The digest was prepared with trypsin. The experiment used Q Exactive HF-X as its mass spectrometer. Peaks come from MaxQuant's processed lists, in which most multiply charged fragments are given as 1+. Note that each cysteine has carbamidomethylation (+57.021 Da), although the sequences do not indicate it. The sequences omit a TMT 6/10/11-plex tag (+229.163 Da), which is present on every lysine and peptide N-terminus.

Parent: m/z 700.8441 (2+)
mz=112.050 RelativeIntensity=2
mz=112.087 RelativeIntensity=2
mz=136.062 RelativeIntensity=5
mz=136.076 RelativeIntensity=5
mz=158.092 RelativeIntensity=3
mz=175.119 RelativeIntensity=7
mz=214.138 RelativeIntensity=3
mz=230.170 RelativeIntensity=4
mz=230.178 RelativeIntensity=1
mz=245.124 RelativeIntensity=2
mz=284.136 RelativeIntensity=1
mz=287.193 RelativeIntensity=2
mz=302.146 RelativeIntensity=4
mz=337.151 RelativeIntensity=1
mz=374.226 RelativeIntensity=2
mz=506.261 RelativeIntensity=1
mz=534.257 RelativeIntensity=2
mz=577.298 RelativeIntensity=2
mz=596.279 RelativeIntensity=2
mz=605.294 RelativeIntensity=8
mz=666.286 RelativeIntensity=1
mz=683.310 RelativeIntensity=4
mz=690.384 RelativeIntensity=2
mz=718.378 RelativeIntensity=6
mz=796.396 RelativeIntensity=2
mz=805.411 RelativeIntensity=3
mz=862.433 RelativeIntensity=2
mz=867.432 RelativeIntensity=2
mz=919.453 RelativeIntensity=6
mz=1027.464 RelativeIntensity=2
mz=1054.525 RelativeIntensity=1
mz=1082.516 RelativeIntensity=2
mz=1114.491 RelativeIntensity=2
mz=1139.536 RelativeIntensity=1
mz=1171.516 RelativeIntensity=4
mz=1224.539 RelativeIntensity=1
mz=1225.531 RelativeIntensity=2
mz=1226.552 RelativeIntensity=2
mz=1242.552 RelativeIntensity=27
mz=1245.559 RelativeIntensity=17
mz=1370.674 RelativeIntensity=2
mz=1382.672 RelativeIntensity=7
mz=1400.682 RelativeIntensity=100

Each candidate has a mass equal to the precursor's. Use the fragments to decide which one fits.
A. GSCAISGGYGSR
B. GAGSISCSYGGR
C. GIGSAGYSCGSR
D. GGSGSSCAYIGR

Pick A, GSCAISGGYGSR. Counting the matched b and y ions gives 17 for A, 5 for B, 6 for C and 4 for D.

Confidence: high, 99%
Interpreted peaks: 112.09 [imm R-NH3], 136.08 [imm Y], 158.09 [y1-NH3], 175.12 [y1], 230.17 [tag ion], 245.12 [y2-NH3], 287.19 [b1], 302.15 [y3-NH3], 374.23 [b2], 506.26 [a3], 534.26 [b3], 577.30 [a4], 596.28 [y6], 605.29 [b4], 666.29 [y7-NH3], 683.31 [y7], 690.38 [a5], 718.38 [b5], 796.40 [y8], 805.41 [b6], 862.43 [b7], 867.43 [y9], 919.45 [b8], 1027.46 [y10], 1054.53 [a9], 1082.52 [b9], 1114.49 [y11], 1139.54 [b10], 1400.68 [precursor]